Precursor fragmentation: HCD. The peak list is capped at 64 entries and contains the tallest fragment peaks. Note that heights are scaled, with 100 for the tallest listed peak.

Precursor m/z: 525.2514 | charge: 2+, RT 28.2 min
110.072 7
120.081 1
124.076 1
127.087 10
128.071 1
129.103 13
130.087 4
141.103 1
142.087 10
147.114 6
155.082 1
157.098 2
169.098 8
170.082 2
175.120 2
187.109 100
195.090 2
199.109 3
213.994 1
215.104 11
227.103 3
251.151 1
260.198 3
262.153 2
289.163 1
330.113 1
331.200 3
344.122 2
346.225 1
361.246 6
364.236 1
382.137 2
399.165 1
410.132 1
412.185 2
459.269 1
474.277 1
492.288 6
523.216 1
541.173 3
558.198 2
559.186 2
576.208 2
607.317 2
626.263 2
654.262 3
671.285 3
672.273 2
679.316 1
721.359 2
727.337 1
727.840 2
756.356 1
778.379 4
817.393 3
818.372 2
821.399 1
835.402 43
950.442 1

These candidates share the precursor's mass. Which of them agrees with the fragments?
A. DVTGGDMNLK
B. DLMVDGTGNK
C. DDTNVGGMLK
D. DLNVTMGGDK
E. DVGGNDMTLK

Option E. For the b and y ions, the match counts are 4 for A, 2 for B, 2 for C, 2 for D and 9 for E.

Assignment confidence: 99%
Annotation: y1-H2O at 129.10; y1-NH3 at 130.09; y1 at 147.11; internal VG at 157.10; a2 at 187.11; b2 at 215.10; y2 at 260.20; internal GGND at 344.12; y3 at 361.25; y4-H2O at 474.28; y4 at 492.29; y5 at 607.32; y6 at 721.36; y7 at 778.38; y8-H2O at 817.39; y8-NH3 at 818.37; y8 at 835.40